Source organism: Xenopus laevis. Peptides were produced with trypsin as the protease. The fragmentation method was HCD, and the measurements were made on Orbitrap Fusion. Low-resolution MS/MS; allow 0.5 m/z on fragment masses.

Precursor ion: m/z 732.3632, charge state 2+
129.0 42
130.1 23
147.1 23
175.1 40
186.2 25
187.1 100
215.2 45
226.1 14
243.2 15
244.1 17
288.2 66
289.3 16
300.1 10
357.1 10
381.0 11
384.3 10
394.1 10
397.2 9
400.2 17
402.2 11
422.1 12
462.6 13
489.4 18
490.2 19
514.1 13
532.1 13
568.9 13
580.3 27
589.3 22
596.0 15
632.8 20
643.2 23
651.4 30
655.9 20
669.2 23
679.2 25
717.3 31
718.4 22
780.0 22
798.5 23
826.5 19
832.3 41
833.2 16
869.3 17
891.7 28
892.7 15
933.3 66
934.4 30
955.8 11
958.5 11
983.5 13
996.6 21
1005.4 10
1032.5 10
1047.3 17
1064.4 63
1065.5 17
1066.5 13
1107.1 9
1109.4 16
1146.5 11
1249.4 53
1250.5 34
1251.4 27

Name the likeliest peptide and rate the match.
1) TLGQMTDQVSDLR | firm, 99%

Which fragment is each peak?
175.1 is y1; 288.2 is y2; 490.2 is y4; 589.3 is y5; 717.3 is y6; 832.3 is y7; 933.3 is y8; 1064.4 is y9; 1249.4 is y11; 215.2 is b2; 400.2 is b4; 514.1 is b5-NH3; 187.1 is a2; 244.1 is a3; 833.2 is y7 isotope; 934.4 is y8 isotope; 1065.5 is y9 isotope; 1250.5 is y11 isotope

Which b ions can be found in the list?
b2 and b4.

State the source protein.
Vinculin (vcl.S, A0A8J0U1K5), residues 327 to 339.

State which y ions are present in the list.
y1, y2, y4, y5, y6, y7, y8, y9 and y11.

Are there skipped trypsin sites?
Missed sites: 0.